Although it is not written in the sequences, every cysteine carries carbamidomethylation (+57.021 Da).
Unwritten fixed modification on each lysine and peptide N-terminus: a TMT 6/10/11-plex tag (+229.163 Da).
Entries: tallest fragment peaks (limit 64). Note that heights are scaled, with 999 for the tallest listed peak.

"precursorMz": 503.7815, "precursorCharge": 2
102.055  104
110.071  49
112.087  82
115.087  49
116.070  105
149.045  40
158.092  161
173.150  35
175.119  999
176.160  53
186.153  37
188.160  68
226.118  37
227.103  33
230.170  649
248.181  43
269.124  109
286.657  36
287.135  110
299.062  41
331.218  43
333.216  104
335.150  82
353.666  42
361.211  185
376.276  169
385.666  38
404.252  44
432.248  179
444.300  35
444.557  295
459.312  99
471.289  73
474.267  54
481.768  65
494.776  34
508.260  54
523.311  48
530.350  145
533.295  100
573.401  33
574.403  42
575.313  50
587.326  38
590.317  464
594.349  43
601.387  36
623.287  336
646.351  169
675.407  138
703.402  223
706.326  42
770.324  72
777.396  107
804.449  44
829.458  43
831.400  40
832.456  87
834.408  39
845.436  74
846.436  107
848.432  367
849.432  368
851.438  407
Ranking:
  MATGLER	confident
Chemical formula: C39[13C]4H76N11[15N]O13S; Calculated mass: 1005.5480 Da; Precursor mass error: +0.4 ppm; Explained intensity: 48%; Order not shown by the fragments: none
Peak identities:
- 102.055: immonium E
- 112.087: immonium R-17
- 158.092: y1-17
- 175.119: y1
- 230.170: whole tag
- 287.135: y2-17
- 333.216: a1
- 361.211: b1
- 404.252: a2
- 432.248: b2
- 474.267: y4
- 494.776: p-18^2
- 533.295: b3
- 575.313: y5
- 590.317: b4
- 646.351: y6
- 675.407: a5
- 703.402: b5

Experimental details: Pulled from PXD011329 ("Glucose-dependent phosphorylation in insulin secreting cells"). The biological source of the sample is Rattus norvegicus. RIPA lysis, TCEP reduction, iodoacetamide alkylation, methanol/chloroform precipitation, trypsin/LysC digestion, TMT10plex labelling and pooling, TiO2 phosphopeptide enrichment; nano RP-LC MS/MS on an LTQ Orbitrap Elite with C18 PepMap columns. Recorded for this sample: strain: INS-1E; material: cell lysate; medium: Krebs-Ringer bicarbonate HEPES buffer; multiplexed conditions: high glucose 16.7 mM and low glucose 2.5 mM at 5, 30 and 60 min. Enzymatic digestion was performed using trypsin. Instrument of acquisition: LTQ Orbitrap Elite.